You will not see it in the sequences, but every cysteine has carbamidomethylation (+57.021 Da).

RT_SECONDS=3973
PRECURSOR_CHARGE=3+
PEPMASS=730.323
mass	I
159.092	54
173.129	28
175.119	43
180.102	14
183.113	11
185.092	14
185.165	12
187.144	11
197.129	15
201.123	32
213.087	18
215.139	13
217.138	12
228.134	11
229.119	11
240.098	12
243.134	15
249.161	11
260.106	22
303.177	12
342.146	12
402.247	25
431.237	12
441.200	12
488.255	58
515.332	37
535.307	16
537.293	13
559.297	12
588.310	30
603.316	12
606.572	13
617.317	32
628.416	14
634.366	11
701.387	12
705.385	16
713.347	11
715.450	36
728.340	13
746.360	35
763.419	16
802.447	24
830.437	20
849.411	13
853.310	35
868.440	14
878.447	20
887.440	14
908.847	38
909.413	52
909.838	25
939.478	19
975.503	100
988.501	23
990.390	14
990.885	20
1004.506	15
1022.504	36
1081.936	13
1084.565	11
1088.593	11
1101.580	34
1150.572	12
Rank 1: SMRDDTM[Oxidation]WQLYEWQQR [0.70]; SM[Oxidation]RDDTMWQLYEWQQR [0.25]
The peaks do not settle the modification site.
Neutral mass: 2187.947 Da
Peak identities (best match): {"W immonium": 159.092, "y1": 175.119, "y2": 303.177, "y3": 431.237, "y4": 617.317, "y5-H2O": 728.340, "y5": 746.360, "b7": 853.310, "y6": 909.413, "y7-H2O": 1004.506, "y7": 1022.504, "y8": 1150.572}

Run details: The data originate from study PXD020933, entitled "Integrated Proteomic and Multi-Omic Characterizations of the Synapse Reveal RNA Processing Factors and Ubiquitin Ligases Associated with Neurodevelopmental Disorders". Species in the dataset: Homo sapiens and Mus musculus. Sample conditions: strain: hiPSC-derived induced neurons; material: induced neurons; time: 3 weeks; extract: postsynaptic density fraction. Cleavage enzyme: trypsin. Instrument used: Q Exactive. Fragmentation used: HCD.